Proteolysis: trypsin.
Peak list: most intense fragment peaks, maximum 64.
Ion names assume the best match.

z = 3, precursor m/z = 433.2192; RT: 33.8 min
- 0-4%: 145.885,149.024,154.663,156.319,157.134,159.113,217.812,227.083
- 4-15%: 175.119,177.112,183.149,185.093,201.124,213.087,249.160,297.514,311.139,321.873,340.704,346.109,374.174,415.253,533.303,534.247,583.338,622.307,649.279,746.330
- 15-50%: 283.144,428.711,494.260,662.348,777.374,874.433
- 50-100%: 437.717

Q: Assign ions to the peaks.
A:
533.303 y4
662.348 y5
777.374 y6
874.433 y7
437.717 y7²⁺
494.260 y8²⁺
311.139 b2
428.711 y7-H2O²⁺
283.144 a2
185.093 PD-CO internal
213.087 PD internal

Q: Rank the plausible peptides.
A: FYLPDETERK
Confidence: very strong

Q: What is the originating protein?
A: Surfeit locus protein 6 (AN1_LOCUS21330, A0A654FYJ4), residues 42 to 51 (shared; other genes: 3).